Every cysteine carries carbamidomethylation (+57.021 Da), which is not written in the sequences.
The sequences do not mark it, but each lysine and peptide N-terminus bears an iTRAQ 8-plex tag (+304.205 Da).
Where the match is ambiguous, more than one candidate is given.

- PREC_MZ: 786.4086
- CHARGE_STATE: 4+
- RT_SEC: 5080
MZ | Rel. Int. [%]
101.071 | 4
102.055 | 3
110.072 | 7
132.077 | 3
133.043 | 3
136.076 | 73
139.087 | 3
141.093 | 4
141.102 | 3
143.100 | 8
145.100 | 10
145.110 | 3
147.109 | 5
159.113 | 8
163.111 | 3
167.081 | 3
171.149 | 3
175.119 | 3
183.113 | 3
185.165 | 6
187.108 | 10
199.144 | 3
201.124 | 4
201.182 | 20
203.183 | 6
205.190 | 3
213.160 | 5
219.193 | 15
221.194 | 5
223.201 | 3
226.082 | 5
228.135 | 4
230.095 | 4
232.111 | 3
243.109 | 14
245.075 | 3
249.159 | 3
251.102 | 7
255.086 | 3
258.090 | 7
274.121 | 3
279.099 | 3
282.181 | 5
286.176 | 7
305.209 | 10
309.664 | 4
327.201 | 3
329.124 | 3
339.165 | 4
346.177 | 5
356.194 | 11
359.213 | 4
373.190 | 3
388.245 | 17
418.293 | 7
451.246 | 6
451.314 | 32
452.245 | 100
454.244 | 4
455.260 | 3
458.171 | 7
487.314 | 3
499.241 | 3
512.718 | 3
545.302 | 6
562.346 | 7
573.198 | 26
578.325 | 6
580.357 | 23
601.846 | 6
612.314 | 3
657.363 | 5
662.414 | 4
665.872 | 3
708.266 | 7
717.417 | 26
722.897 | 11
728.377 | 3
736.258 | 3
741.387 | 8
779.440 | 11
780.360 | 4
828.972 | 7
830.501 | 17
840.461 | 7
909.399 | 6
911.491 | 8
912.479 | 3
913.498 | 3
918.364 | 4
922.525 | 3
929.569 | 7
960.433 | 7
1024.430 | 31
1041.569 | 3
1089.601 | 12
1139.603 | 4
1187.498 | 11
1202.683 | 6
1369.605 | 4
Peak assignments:
451.314 y_1
580.357 y_2
717.417 y_3
359.213 y_3²⁺
830.501 y_4
929.569 y_5
1089.601 y_6
545.302 y_6²⁺
1202.683 y_7
601.846 y_7²⁺
665.872 y_8²⁺
722.897 y_9²⁺
779.440 y_10²⁺
828.972 y_11²⁺
452.245 b_1
780.360 b_4
909.399 b_5
1024.430 b_6
1187.498 b_7
562.346 y_2-H2O
657.363 y_8-NH3²⁺
913.498 y_13-NH3²⁺
960.433 b_6-CH4SO
1369.605 b_9-H2O
159.113 internal SV-CO
171.149 internal VV-CO
183.113 internal LS-H2O
185.165 internal VL-CO
187.108 internal SV
199.144 internal VV
201.124 internal LS
213.160 internal VL
228.135 internal LN
230.095 internal PC-CO
243.109 internal NQ
245.075 internal ED
251.102 internal DY-CO
258.090 internal PC
274.121 internal LC
279.099 internal DY
286.176 internal SVV
327.201 internal VLN
329.124 internal PCA
356.194 internal LNQ
373.190 internal LCV
455.260 internal VLNQ
458.171 internal PCAE
573.198 internal PCAED
736.258 internal PCAEDY
101.071 imm(Q)
102.055 imm(E)
110.072 imm(H)
133.043 imm(C(cam))
136.076 imm(Y)
305.209 intact tag
Ranked matches:
1. M(+15.99)PCAEDYLSVVLNQLCVLHEK: firm
Modified residues: oxidation on M1; Error: -2.2 ppm; Explained intensity: 72%; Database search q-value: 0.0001; Order taken from the database: P2-A4, L8-V10

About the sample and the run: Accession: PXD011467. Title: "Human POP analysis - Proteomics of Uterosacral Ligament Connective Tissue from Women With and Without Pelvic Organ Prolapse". The biological source of the sample is Homo sapiens. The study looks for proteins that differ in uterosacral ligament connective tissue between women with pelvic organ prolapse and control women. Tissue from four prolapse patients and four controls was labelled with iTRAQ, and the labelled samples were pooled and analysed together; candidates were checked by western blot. Recorded for this sample: material: uterosacral ligament connective tissue. Cleavage enzyme: trypsin. MS/MS acquired on Q Exactive.